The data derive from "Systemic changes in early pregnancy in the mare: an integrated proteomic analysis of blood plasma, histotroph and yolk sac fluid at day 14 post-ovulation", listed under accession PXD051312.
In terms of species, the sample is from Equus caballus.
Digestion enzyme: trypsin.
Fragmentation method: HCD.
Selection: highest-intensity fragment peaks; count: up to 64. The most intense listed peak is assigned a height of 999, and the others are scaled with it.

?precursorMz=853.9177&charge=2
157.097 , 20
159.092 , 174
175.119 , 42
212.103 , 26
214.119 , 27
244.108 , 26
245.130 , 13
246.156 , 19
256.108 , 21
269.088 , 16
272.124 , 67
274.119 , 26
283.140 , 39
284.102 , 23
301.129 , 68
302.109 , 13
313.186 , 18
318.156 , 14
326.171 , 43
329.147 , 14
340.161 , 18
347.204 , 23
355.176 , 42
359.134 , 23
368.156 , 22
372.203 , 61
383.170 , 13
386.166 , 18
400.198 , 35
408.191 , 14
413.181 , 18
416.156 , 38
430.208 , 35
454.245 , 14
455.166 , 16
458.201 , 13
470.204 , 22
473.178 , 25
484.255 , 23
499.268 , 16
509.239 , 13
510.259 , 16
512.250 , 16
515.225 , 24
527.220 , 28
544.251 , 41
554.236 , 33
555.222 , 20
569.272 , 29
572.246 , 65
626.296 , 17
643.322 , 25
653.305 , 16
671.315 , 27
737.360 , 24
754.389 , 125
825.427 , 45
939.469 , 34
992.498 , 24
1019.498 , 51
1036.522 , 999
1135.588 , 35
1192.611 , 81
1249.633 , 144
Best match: VGDWGGVPNAPFYTAR
Confidence in the match: 99%
Modified residues: none | Formula: C79H111N21O22 | Calculated monoisotopic mass: 1705.8213 Da | Precursor error: -0.2 ppm | Bond coverage: 12 of 15 | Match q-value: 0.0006 | Taxon: Equus caballus | Measured neutral mass: 1705.821 Da
Labelled peaks:
157.097 , 20 (b2)
159.092 , 174 (Imm-W)
175.119 , 42 (y1)
212.103 , 26 (internal PN)
214.119 , 27 (internal GGV)
244.108 , 26 (internal WG)
245.130 , 13 (internal PF)
246.156 , 19 (y2)
256.108 , 21 (?)
269.088 , 16 (?)
272.124 , 67 (b3)
274.119 , 26 (?)
283.140 , 39 (internal PNA)
284.102 , 23 (?)
301.129 , 68 (internal WGG)
302.109 , 13 (?)
313.186 , 18 (?)
318.156 , 14 (?)
326.171 , 43 (?)
329.147 , 14 (?)
340.161 , 18 (?)
347.204 , 23 (y3)
355.176 , 42 (?)
359.134 , 23 (internal GDW)
368.156 , 22 (?)
372.203 , 61 (?)
383.170 , 13 (?)
386.166 , 18 (?)
400.198 , 35 (internal WGGV)
408.191 , 14 (internal PFY)
413.181 , 18 (?)
416.156 , 38 (internal GDWG)
430.208 , 35 (a4)
454.245 , 14 (?)
455.166 , 16 (?)
458.201 , 13 (b4)
470.204 , 22 (?)
473.178 , 25 (?)
484.255 , 23 (?)
499.268 , 16 (?)
509.239 , 13 (internal PFYT)
510.259 , 16 (?)
512.250 , 16 (?)
515.225 , 24 (b5)
527.220 , 28 (?)
544.251 , 41 (a6)
554.236 , 33 (b6-H2O)
555.222 , 20 (?)
569.272 , 29 (?)
572.246 , 65 (b6)
626.296 , 17 (?)
643.322 , 25 (a7)
653.305 , 16 (b7-H2O)
671.315 , 27 (b7)
737.360 , 24 (y6-NH3)
754.389 , 125 (y6)
825.427 , 45 (y7)
939.469 , 34 (y8)
992.498 , 24 (?)
1019.498 , 51 (y9-NH3)
1036.522 , 999 (y9)
1135.588 , 35 (y10)
1192.611 , 81 (y11)
1249.633 , 144 (y12)